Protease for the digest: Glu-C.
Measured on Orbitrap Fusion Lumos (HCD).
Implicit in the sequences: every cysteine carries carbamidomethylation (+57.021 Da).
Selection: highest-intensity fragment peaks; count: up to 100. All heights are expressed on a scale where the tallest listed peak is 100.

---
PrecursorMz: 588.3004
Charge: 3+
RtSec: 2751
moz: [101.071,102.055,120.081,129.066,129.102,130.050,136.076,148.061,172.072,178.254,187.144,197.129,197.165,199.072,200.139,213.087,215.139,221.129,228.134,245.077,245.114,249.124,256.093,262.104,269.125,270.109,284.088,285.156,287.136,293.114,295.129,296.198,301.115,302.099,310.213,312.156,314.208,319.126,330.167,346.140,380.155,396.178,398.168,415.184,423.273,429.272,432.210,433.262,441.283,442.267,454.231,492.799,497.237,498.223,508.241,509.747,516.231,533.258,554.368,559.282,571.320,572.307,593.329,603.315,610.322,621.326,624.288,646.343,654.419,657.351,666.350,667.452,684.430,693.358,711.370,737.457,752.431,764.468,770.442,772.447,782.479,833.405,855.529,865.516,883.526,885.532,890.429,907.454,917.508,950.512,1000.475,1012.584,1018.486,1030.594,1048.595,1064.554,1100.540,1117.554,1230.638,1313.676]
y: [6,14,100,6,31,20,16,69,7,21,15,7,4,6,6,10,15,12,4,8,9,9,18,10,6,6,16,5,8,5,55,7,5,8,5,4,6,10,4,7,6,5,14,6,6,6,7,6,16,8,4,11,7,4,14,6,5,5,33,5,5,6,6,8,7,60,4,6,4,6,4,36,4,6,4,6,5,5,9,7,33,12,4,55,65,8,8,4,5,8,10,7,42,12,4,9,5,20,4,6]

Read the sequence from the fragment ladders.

The neutral mass calculated from the precursor m/z 588.3004 and charge 3+ is 1761.879 Da.

We read the y series from the C-terminus, starting from water plus a proton (19.018):
y1 148.061: +129.043 = E
y2 262.104: +114.043 = N
y3 319.126: +57.022 = G
y4 432.210: +113.084 = L/I
y5 533.258: +101.048 = T
y6 646.343: +113.085 = L/I
From the last y ion to the intact peptide (MH+): 1116.54 = a gap, not read here

For the b series, read from the N-terminus and start from a proton (1.007):
b(n) 508.241: +507.234 = a gap, not read here
b(n) 621.326: +113.085 = L/I
b(n) 833.405: +212.079 = possibly D + P
b(n) 890.429: +57.024 = G
b(n) 1018.486: +128.057 = Q
b(n) 1117.554: +99.068 = V
b(n) 1230.638: +113.084 = L/I

So far the sequence reads (507.234 Da)L(212.079 Da)GQVLTLGNE, with masses in place of the unread parts. Mass does not tell L from I, so L stands for either.

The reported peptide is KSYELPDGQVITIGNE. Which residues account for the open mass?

507.234: KSYE, 507.233 by calculation
212.079: PD, 212.080 by calculation
The peptide's calculated mass is 1761.878 Da.

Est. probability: 99%
Peaks accounted for:
- imm. Q, 101.071
- imm. E, 102.055
- y1-H2O, 130.050
- imm. Y, 136.076
- y1, 148.061
- y2-NH3, 245.077
- y2, 262.104
- int PDG, 270.109
- int GQV, 285.156
- int VIT-H2O, 296.198
- y3-H2O, 301.115
- y3-NH3, 302.099
- int VIT, 314.208
- y3, 319.126
- int PDGQ, 398.168
- y4-NH3, 415.184
- y4, 432.210
- int QVIT, 442.267
- int PDGQV, 497.237
- b4, 508.241
- b9²⁺, 509.747
- y5-NH3, 516.231
- y5, 533.258
- b10²⁺, 559.282
- a5, 593.329
- b5-H2O, 603.315
- int PDGQVI, 610.322
- b5, 621.326
- y6, 646.343
- b12²⁺, 666.350
- b7, 833.405
- b8, 890.429
- b9-H2O, 1000.475
- b9, 1018.486
- b10, 1117.554
- b11, 1230.638
- b12-H2O, 1313.676